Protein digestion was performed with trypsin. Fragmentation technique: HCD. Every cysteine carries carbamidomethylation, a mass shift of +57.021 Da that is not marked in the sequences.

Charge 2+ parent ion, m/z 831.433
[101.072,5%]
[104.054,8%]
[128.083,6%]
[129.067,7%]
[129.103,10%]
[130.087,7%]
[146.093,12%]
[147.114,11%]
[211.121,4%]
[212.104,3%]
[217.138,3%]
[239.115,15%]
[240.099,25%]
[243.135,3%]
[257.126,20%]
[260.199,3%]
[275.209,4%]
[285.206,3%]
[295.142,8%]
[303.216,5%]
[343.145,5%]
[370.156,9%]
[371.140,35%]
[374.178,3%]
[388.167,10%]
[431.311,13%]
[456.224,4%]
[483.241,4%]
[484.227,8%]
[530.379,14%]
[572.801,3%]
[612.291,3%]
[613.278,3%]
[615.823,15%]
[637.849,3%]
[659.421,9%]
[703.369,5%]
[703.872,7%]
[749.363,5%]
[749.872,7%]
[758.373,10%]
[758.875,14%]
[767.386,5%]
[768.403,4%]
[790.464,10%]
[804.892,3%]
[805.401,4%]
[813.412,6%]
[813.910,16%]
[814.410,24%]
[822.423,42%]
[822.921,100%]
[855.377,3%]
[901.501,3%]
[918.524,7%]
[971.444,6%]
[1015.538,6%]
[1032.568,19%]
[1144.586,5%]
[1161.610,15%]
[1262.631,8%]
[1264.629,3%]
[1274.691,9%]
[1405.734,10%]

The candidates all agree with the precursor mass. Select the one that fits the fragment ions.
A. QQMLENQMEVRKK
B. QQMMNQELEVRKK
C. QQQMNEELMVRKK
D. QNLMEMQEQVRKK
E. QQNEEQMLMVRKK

Answer: A (QQMLENQMEVRKK). Matched fragment ions of the b and y series: 16 for A, 13 for B, 10 for C, 6 for D and 9 for E.

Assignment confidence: high
Labelled peaks:
ion	m/z
a1	101.07
immonium M	104.05
y1-H2O	129.10
y1-NH3	130.09
y1	147.11
b2-H2O	239.12
b2-NH3	240.10
internal LE	243.14
b2	257.13
y2	275.21
internal RK	285.21
b3-H2O	370.16
b3-NH3	371.14
internal MLE	374.18
b3	388.17
y3	431.31
b4-H2O	483.24
b4-NH3	484.23
y4	530.38
y9-NH3 2+	572.80
y10 2+	637.85
y5	659.42
y11 2+	703.37
y11 2+ isotope	703.87
b12 2+	758.37
b12 2+ isotope	758.88
y6	790.46
parent-H2O 2+	822.42
parent-NH3 2+	822.92
b7-NH3	855.38
y7-NH3	901.50
y7	918.52
y8-NH3	1015.54
y8	1032.57
y9-NH3	1144.59
y9	1161.61
y10	1274.69
y11	1405.73